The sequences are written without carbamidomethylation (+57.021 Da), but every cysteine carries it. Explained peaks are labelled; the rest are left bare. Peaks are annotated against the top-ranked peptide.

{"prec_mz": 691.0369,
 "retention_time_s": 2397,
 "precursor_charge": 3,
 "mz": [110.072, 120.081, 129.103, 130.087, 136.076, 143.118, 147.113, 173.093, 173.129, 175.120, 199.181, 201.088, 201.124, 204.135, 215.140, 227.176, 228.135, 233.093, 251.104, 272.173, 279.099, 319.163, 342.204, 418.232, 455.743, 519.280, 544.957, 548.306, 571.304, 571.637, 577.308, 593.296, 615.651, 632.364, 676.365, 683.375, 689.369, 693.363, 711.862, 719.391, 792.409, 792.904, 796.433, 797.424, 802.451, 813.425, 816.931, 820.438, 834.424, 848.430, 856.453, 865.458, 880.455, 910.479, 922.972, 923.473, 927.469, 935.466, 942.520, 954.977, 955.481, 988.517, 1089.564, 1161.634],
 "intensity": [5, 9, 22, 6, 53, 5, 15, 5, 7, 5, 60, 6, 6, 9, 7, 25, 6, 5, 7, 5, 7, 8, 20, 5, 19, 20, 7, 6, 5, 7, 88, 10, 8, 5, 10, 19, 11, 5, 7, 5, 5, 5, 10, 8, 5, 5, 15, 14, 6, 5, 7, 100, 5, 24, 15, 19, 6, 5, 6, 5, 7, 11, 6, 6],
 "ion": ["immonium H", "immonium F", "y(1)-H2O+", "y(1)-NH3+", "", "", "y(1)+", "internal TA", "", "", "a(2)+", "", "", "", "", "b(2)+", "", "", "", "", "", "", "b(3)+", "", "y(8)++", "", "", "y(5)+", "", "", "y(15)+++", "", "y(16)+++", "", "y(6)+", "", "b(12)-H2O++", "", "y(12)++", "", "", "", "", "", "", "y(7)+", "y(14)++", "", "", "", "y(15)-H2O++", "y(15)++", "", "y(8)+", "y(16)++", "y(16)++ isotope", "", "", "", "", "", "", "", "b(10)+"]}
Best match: LLDPPLHEFVPHQTATQK 0.99
Bonds covered: 9 of 17; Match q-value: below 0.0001; Observed mass: 2070.089 Da; Residues the ladder does not order: P5-L6, H7-V10, T14-Q17

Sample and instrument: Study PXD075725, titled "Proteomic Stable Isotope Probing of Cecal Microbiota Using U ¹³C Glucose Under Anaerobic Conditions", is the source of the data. Recorded for this sample: organism: mouse cecal microbiota; treatment: 100% U-13C glucose labelling; medium: deoxygenated M9 medium with 0.3 g/L sodium thioglycolate; setting: anaerobic incubation. Proteins were digested with trypsin. These are HCD spectra acquired on Orbitrap Fusion Lumos.